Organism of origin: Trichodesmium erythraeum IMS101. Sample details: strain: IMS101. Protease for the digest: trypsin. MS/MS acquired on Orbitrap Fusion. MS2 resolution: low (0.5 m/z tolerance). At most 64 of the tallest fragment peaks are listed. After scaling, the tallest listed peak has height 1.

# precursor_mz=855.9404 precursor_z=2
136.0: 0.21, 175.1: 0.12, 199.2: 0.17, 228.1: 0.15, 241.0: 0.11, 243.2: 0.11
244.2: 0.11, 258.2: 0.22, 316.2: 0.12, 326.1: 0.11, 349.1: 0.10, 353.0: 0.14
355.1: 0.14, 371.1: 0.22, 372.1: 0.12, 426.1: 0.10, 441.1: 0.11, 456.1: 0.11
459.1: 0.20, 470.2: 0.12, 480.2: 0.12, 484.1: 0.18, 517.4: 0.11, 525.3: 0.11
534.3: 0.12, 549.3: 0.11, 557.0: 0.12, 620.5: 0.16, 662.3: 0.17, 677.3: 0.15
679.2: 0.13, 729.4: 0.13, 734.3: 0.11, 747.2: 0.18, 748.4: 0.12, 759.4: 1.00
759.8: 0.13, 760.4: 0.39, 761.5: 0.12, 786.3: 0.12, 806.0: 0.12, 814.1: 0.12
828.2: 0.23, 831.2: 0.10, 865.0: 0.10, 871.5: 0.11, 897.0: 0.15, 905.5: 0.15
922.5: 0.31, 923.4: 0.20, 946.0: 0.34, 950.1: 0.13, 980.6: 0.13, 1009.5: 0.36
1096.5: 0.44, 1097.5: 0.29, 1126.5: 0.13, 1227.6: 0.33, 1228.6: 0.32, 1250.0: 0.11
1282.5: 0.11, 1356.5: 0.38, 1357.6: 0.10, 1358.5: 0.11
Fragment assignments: 136.0: immonium Y; 175.1: y1; 199.2: a2; 349.1: y3; 355.1: b3; 484.1: b4; 549.3: y5; 662.3: y6; 759.4: y7; 905.5: y8-NH3; 922.5: y8; 923.4: y8 M+1; 1009.5: y9; 1096.5: y10; 1097.5: y10 M+1; 1227.6: y11; 1356.5: y12; 1357.6: y12 M+1
Assignment: LLQEMSSYPLSLSSR
Confidence: 99%
Mods: none
Precursor mass error: +0.2 ppm
Matched intensity: 42%
Bonds covered: 10 of 14
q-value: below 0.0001
Protein's organism: Trichodesmium erythraeum
Neutral mass: 1709.866 Da
Residues whose order the peaks leave open: L1-Q3, S11-L12